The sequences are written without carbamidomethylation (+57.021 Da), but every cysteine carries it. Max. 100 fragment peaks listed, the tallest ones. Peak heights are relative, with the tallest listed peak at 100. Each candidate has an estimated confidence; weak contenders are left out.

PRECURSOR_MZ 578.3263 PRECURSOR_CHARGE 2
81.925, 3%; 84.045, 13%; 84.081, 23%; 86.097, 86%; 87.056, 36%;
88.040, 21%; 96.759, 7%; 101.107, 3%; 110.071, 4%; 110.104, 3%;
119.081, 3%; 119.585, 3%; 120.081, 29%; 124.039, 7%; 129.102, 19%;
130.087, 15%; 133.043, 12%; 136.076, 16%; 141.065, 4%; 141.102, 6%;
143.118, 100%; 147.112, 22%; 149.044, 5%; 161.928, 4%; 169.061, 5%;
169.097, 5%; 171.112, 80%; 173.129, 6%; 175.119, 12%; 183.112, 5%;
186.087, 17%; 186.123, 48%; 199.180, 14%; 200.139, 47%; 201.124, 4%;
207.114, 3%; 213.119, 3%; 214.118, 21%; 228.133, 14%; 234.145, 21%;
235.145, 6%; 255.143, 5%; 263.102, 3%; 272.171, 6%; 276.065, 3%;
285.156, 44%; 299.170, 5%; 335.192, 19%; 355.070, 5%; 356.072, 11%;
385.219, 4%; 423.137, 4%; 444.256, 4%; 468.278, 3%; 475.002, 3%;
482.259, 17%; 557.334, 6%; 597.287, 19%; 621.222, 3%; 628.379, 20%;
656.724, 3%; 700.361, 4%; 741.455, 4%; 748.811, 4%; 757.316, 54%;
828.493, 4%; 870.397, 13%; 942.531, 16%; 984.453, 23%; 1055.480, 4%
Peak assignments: imm(L/I) = 86.097, a2 = 186.123, a1 = 87.056, b2 = 214.118, y6 = 628.379, y9 = 942.531, y1 = 175.119, y5 = 557.334, y2 = 272.171, y2-17 = 255.143, y4 = 444.256, y7 = 741.455, y8 = 828.493
Candidates:
1) NVNSIALATPR (99%)
Formula: C49H86N16O16 | Cleavages seen: 8 of 10 | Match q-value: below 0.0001 | Residues whose order the peaks leave open: N1-V2, A8-T9

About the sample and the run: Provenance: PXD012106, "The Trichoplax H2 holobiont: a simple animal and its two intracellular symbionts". The sample derives from Trichoplax sp. H2. Recorded for this sample: material: whole animals. Proteolysis: trypsin. Run on Q Exactive, fragmented with HCD.